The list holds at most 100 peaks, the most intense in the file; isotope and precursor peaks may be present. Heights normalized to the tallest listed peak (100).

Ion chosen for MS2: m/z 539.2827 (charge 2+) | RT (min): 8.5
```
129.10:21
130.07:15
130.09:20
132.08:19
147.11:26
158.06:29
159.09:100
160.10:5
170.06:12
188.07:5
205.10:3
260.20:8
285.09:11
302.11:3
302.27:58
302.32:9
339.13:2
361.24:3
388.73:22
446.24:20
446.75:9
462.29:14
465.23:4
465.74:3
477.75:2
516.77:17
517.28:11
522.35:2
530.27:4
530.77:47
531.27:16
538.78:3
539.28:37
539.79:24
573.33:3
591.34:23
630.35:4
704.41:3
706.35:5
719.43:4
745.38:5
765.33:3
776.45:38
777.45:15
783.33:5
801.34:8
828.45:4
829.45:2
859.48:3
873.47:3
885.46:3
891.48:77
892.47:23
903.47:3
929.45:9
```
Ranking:
  WDGKETTIK (99%)
Modified residues: none
Molecular formula: C48H76N12O16
Precursor mass error: +0.6 ppm
Explained intensity: 66%
Bond coverage: 8 of 8
Protein match: Myelin P2 protein (PMP2, P02689)
Position in protein: 98-106
Taxon: Homo sapiens
Measured neutral mass: 1076.551 Da
Stretches of unproven order: none
Fragment ions:
- 129.10: y1-H2O
- 130.09: y1-NH3
- 147.11: y1
- 159.09: immonium W
- 160.10: immonium W iso1
- 260.20: y2
- 302.11: b2
- 361.24: y3
- 388.73: y7++
- 446.24: y8++
- 446.75: y8++ iso1
- 462.29: y4
- 530.27: prec-H2O++
- 530.77: prec-NH3++
- 531.27: prec-NH3++ iso1
- 539.28: prec++
- 539.79: prec++ iso1
- 573.33: y5-H2O
- 591.34: y5
- 719.43: y6
- 776.45: y7
- 777.45: y7 iso1
- 801.34: b7-NH3
- 873.47: y8-H2O
- 891.48: y8

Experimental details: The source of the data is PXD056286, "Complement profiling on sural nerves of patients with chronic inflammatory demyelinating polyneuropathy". The sample originates from Homo sapiens. Enzyme used for proteolysis: trypsin. MS2 spectra: HCD, acquired on Q Exactive HF.